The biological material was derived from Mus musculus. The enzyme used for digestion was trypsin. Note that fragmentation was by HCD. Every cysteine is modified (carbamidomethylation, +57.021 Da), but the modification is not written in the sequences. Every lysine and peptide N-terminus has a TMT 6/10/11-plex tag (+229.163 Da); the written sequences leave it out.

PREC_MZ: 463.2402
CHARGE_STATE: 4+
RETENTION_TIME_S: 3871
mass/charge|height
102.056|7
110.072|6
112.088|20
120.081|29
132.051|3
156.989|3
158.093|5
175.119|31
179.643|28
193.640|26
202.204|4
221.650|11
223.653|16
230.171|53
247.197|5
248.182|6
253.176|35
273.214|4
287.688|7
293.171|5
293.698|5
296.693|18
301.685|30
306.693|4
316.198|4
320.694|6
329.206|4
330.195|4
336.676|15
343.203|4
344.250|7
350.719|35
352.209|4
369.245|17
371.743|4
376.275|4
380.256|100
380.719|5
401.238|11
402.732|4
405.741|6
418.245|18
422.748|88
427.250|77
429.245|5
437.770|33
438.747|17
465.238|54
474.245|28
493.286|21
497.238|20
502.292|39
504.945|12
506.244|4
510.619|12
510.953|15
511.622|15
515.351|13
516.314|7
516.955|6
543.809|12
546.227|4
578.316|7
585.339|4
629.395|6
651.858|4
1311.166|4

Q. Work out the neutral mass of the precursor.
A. 1848.932 Da, calculated as (m/z − 1.00728) × 4.

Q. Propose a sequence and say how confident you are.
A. RFS(ph)M(ox)EDLNKR (confidence 0.99)

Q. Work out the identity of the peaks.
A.
* 102.056 = imm E
* 112.088 = imm R-NH3
* 120.081 = imm F
* 158.093 = y(1)-NH3
* 175.119 = y(1)
* 193.640 = b(1)²⁺
* 230.171 = cleaved tag
* 301.685 = b(3)-H3PO4²⁺
* 371.743 = y(4)-NH3²⁺
* 380.256 = y(4)²⁺
* 437.770 = y(5)²⁺
* 438.747 = prec-H3PO4⁴⁺
* 493.286 = y(6)-H2O²⁺
* 497.238 = b(6)-H3PO4²⁺
* 502.292 = y(6)²⁺
* 515.351 = y(2)-NH3
* 516.314 = b(2)-NH3
* 546.227 = b(6)²⁺
* 629.395 = y(3)-NH3

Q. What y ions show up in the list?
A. y1, y4, y5 and y6.

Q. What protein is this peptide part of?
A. Cyclin-dependent kinase 18 (Cdk18, Q04899), residues 64 to 73.

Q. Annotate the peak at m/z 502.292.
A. The annotation at m/z 502.292 is y(6)²⁺, which stands for the last 6 residues (EDLNKR), charge 2+.